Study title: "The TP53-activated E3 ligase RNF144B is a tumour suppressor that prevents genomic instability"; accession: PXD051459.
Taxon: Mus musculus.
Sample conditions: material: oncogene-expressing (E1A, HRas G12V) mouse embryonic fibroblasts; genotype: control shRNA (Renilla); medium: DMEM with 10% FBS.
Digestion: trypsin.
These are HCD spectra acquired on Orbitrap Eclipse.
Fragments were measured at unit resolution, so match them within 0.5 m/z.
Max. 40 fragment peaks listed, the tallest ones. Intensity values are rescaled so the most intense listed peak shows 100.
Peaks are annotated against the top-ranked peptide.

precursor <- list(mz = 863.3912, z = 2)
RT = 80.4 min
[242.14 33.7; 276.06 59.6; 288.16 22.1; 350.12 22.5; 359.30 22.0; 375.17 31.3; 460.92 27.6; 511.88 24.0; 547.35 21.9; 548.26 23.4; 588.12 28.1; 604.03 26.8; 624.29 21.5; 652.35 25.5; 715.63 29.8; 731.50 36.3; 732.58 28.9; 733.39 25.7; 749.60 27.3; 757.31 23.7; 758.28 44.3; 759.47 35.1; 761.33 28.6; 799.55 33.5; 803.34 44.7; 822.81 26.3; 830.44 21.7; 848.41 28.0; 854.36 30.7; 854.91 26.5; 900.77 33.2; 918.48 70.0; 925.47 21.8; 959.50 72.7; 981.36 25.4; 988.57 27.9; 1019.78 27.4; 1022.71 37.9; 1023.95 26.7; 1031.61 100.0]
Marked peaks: 276.06 b2, 375.17 y3, 460.92 b4, 548.26 b5, 803.34 y7, 854.36 precursor-H2O++, 918.48 y8, 1031.61 y9
Rank 1: DC[Carbamidomethyl]GQSFLDDTVIAER, 99%
PTMs: carbamidomethylation on C2
Chemical formula: C71H112N20O28S
Calculated monoisotopic mass: 1724.7676 Da
Precursor mass error: +0.2 ppm
Bond coverage: 7 of 14
Observed mass: 1724.768 Da
Residues whose order the peaks leave open: D1-C2, G3-Q4, D9-I12, A13-R15